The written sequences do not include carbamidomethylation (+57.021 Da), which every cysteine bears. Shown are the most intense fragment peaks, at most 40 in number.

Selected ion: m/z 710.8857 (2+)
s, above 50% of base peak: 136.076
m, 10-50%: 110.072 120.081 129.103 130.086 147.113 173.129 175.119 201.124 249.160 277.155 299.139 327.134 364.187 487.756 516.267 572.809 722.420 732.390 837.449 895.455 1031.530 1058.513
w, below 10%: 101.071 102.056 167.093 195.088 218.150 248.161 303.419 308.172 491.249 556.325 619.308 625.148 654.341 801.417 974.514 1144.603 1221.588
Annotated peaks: [(175.119, "y1"), (722.420, "y6"), (837.449, "y7"), (974.514, "y8"), (487.756, "y8(2+)"), (1031.530, "y9"), (516.267, "y9(2+)"), (1144.603, "y10"), (572.809, "y10(2+)"), (654.341, "y11(2+)"), (277.155, "b2"), (249.160, "a2"), (167.093, "GH-CO internal"), (173.129, "VT-CO internal"), (195.088, "GH internal"), (201.124, "VT internal"), (308.172, "LGH internal"), (364.187, "YVT internal"), (110.072, "H immonium"), (136.076, "Y immonium")]
Match: LYLGHN[+0.9840]YVTAIR
Match confidence: 0.99
Modified residues: deamidation on N6
Formula: C66H101N17O18
Calculated monoisotopic mass: 1419.7510 Da
Share of listed intensity explained: 64%
Cleavages seen: 7 of 11
Protein: Serotransferrin (Tf, Q921I1)
Organism: Mus musculus

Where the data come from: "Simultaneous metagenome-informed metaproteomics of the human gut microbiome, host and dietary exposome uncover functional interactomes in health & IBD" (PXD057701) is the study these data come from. The study covers Homo sapiens and Mus musculus. The enzyme used for digestion was trypsin. The experiment used HCD for fragmentation.